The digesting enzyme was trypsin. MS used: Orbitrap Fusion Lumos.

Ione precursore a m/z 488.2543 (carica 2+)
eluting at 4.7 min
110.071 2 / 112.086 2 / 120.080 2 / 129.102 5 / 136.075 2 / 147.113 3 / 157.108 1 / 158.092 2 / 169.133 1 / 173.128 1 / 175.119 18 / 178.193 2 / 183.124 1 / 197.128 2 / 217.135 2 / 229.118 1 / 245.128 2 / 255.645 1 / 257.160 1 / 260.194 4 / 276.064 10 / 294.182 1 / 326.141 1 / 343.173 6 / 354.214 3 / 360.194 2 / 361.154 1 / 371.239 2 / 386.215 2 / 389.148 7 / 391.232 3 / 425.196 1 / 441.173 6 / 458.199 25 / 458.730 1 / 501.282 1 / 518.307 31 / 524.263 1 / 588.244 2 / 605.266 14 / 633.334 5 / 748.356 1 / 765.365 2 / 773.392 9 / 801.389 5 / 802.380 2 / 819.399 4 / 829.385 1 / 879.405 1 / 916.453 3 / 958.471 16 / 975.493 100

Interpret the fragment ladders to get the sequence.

Taking the precursor at m/z 488.2543 with its charge of 2+, we get a neutral mass of 974.494 Da.

From the C-terminus, the y series, with water plus one proton (19.018) as its origin:
y1 175.119: +156.101 = R
y3 371.239: +196.120 = a gap that could be P + V
y4 518.307: +147.068 = F
y5 633.334: +115.027 = D
y6 748.356: +115.022 = D
y7 819.399: +71.043 = A
Between the last y ion and the whole peptide (MH+): 156.10 = R

b series from the N-terminal end, starting value H+ (1.007):
b ion 343.173: +342.166 = a gap that could be R + W
b ion 458.199: +115.026 = D
b ion 605.266: +147.067 = F
b ion 801.389: +196.123 = a gap that could be P + V
Interval from the last b ion to the full peptide (MH+ less H2O): 156.10 = R

These steps get as far as RADDF[gap 196.123]R, leaving the gaps open.

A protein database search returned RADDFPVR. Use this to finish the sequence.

196.123: PV, 196.121 by calculation
Its calculated mass is 974.493 Da, and the precursor gives 974.494.

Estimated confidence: 0.99
Fragment matches:
m/z 975.493: parent
m/z 518.307: y4
m/z 458.199: b4
m/z 175.119: y1
m/z 605.266: b5
m/z 773.392: a7
m/z 343.173: b3
m/z 441.173: b4-NH3
m/z 633.334: y5
m/z 801.389: b7
m/z 819.399: y7
m/z 354.214: y3-NH3
m/z 588.244: b5-NH3
m/z 217.135: FP-CO internal
m/z 120.080: imm F
m/z 158.092: y1-NH3
m/z 371.239: y3
m/z 112.086: imm R-NH3
m/z 245.128: FP internal
m/z 197.128: PV internal
m/z 501.282: y4-NH3
m/z 748.356: y6
m/z 169.133: PV-CO internal
m/z 157.108: y1-H2O
m/z 257.160: y2-NH3